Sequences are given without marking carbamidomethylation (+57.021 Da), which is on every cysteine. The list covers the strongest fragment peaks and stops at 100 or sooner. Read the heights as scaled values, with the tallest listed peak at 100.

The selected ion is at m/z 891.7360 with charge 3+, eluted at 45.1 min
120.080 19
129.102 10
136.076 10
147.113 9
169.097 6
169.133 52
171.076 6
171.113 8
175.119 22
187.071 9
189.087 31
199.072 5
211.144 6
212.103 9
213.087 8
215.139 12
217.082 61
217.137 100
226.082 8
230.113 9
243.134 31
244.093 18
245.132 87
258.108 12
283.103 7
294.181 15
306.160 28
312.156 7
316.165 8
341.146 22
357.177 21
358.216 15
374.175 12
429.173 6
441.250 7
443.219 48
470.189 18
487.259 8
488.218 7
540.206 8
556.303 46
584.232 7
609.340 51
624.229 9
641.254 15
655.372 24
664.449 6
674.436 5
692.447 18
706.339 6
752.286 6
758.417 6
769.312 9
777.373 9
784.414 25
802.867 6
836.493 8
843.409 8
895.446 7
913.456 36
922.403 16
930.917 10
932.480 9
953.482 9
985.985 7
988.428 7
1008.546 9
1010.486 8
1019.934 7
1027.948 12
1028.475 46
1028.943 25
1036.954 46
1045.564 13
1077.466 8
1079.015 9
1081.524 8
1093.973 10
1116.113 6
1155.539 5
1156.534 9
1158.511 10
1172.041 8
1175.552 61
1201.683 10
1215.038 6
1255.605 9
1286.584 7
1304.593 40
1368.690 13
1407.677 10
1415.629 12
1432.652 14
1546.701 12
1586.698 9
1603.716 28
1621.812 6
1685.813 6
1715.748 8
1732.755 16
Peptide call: IMLENPDQEGNQEFDEEVLHMR
Assignment confidence: 99%
PTMs: none
Elemental formula: C112H173N31O41S2
Share of listed intensity explained: 63%
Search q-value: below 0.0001
From protein: DNA-directed RNA polymerase subunit alpha (rpoA, A0A2G8I966)
Location: 233-254
Species: Prevotella intermedia
Stretches of unproven order: I1-M2
Ions assigned:
- 175.119: y1
- 306.160: y2
- 443.219: y3
- 556.303: y4
- 655.372: y5
- 784.414: y6
- 913.456: y7
- 1028.475: y8
- 1175.552: y9
- 1304.593: y10
- 1432.652: y11
- 1546.701: y12
- 1603.716: y13
- 1732.755: y14
- 930.917: y15²⁺
- 988.428: y16²⁺
- 1036.954: y17²⁺
- 1093.973: y18²⁺
- 1215.038: y20²⁺
- 245.132: b2
- 358.216: b3
- 487.259: b4
- 895.446: y7-H2O
- 1286.584: y10-H2O
- 1415.629: y11-NH3
- 1586.698: y13-NH3
- 1715.748: y14-NH3
- 922.403: y15-NH3²⁺
- 1027.948: y17-H2O²⁺
- 217.137: a2
- 187.071: int. EG
- 212.103: int. NP
- 213.087: int. PD
- 215.139: int. LE-CO
- 226.082: int. EN-H2O
- 230.113: int. QE-CO
- 243.134: int. LE
- 244.093: int. EN
- 258.108: int. QE
- 341.146: int. ENP
- 357.177: int. LEN
- 374.175: int. MLE
- 429.173: int. QEGN
- 470.189: int. PDQE
- 488.218: int. MLEN
- 641.254: int. PDQEGN
- 120.080: imm F
Looks chimeric with: SELGEGEANVTLDM[Oxidation]KEDEVPAFFK, 3+, precursor 891.09. Ions: y1 147.113, b2 217.082, y2 294.181, y3 441.250, y5 609.340, y9 1081.524, y14 1685.813

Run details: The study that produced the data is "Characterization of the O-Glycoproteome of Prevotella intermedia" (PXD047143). Species sampled: Prevotella intermedia ATCC 25611 = DSM 20706. Sample details: strain: ATCC 25611. Digestion was done with trypsin. MS/MS acquired on Orbitrap Fusion Lumos.